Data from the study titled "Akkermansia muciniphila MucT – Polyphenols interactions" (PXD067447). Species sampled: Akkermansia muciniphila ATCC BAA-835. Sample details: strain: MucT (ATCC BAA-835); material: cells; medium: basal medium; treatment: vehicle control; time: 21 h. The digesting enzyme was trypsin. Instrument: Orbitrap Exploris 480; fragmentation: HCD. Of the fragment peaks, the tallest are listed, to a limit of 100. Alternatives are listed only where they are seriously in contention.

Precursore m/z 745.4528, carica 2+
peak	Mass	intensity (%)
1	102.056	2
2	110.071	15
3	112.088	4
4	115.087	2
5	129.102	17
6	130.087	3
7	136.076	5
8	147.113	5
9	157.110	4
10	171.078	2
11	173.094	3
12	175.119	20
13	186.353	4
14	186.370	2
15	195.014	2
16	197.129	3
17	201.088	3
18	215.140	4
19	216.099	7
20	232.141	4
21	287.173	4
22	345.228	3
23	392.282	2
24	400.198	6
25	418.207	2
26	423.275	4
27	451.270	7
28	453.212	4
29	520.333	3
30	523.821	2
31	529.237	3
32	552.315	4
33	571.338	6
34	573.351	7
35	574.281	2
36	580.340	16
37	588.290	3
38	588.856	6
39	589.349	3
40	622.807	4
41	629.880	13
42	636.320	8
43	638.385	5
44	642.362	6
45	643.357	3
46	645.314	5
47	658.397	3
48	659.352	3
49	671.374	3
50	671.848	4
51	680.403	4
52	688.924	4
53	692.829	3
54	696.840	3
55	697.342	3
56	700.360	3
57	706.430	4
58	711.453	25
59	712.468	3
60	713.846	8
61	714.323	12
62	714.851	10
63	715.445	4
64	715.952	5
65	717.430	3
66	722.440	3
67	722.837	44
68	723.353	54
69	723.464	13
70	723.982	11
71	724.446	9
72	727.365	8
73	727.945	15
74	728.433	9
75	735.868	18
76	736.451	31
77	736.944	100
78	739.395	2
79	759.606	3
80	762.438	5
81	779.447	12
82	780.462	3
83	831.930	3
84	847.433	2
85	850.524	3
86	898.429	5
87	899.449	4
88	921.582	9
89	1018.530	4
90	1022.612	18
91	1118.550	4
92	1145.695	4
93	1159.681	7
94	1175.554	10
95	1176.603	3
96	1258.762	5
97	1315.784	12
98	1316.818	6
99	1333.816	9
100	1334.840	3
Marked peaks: {"110.071": "imm. H", "112.088": "imm. R-NH3", "157.110": "y1-H2O", "173.094": "int. TA", "175.119": "y1", "197.129": "b2-H2O", "215.140": "b2", "232.141": "y2", "345.228": "y3", "423.275": "a4", "451.270": "b4", "552.315": "b5", "573.351": "b11++", "580.340": "y11-NH3++", "588.856": "y11++", "629.880": "b12++", "638.385": "y12++", "658.397": "b13++", "680.403": "y13-NH3++", "711.453": "y7", "736.451": "p-H2O++", "736.944": "p-NH3++", "762.438": "b7-NH3", "779.447": "b7", "850.524": "y8-NH3", "1022.612": "y10-NH3", "1145.695": "b11", "1159.681": "y11-NH3", "1258.762": "b12", "1315.784": "b13"}
Best candidate: ITVHTARPGLVIGR, almost certain, 99%
Modifications: none | Chemical formula: C66H116N22O17 | Matched intensity: 44% | Cleavages seen: 8 of 13 | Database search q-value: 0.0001 | Species: Akkermansia muciniphila